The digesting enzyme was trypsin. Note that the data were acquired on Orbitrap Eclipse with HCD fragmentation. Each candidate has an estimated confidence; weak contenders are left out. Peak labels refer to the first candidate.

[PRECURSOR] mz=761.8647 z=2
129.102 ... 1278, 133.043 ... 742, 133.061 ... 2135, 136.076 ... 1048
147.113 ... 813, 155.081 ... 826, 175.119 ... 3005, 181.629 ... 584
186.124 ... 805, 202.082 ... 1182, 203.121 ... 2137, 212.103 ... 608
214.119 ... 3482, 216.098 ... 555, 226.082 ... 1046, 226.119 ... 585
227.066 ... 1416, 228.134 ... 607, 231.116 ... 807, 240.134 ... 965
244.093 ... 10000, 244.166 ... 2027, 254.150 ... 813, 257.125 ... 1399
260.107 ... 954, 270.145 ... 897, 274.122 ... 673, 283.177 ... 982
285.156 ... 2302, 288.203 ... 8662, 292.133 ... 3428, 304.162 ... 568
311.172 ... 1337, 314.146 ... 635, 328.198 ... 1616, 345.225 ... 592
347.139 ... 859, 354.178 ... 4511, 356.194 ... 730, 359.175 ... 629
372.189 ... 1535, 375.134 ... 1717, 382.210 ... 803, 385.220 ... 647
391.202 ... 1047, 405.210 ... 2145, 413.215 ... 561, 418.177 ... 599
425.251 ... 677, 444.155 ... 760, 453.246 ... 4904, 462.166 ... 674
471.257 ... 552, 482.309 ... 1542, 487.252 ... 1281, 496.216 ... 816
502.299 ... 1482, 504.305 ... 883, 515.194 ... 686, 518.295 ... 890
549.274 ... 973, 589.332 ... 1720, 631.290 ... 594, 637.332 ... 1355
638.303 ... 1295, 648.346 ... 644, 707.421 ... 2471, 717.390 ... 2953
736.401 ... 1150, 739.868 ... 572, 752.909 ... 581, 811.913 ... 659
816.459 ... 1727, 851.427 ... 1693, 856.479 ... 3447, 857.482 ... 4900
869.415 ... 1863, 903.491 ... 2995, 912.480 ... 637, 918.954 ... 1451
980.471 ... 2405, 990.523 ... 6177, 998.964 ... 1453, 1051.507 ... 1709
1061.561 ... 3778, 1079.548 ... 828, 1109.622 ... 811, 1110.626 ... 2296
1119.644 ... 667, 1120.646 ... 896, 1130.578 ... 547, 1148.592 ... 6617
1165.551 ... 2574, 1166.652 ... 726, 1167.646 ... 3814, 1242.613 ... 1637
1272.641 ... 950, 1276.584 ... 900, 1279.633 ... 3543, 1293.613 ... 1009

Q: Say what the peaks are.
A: 175.119 [y1]; 216.098 [a2]; 226.082 [b2-H2O]; 227.066 [b2-NH3]; 244.093 [b2]; 304.162 [y2]; 347.139 [a3]; 375.134 [b3]; 405.210 [y3]; 418.177 [internal-QMSA]; 444.155 [b4-H2O]; 462.166 [b4]; 487.252 [y9-NH3^2]; 515.194 [b5-H2O]; 518.295 [y4]; 589.332 [y5]; 717.390 [y6]; 816.459 [y7]; 903.491 [y8]; 990.523 [y9]; 1061.561 [y10]; 1130.578 [y11-H2O]; 1148.592 [y11]; 1279.633 [y12]

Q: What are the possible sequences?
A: DQMSASSVQALTER (confident, 99%)
Looks chimeric with: MVQNAEDVYEAVR, 2+, precursor 762.36. Ions: 231.116 [b2]; 345.225 [y3]; 359.175 [b3]; 637.332 [y5]; 736.401 [y6]; 851.427 [y7]; 980.471 [y8]; 1051.507 [y9]; 1165.551 [y10]; 1293.613 [y11]